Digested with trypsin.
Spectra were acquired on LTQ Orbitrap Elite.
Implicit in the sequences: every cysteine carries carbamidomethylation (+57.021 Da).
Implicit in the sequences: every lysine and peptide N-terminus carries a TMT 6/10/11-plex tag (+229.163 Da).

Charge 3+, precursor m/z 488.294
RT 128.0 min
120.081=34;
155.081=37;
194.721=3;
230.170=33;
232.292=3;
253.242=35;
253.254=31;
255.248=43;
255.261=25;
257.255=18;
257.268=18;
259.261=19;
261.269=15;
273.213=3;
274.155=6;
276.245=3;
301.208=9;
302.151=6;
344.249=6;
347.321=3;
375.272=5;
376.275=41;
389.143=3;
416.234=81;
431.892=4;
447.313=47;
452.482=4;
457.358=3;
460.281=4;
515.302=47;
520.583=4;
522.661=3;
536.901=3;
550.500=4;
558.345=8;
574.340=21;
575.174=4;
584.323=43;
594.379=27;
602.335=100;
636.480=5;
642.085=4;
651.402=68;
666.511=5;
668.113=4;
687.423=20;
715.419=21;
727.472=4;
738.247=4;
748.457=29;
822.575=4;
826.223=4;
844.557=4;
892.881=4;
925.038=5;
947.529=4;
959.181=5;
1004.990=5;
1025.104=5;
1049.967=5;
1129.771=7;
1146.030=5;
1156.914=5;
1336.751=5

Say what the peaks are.
b4 at 602.335, b2 at 416.234, y4 at 651.402, b3 at 515.302, y2 at 447.313, b4-18 at 584.323, y1 at 376.275, PG internal at 155.081, Imm-F at 120.081, whole tag at 230.170, y5 at 748.457, y3 at 594.379, b5 at 715.419, a4 at 574.340, a5 at 687.423, b1 at 301.208, PGF internal at 302.151, a1 at 273.213

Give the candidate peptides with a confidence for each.
ADVSLPGFAK
Certainty: 99%

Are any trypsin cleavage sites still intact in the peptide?
Zero missed sites.

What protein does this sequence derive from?
Ferritin (MGAL_10B061171, A0A8B6GDF2), residues 59 to 68.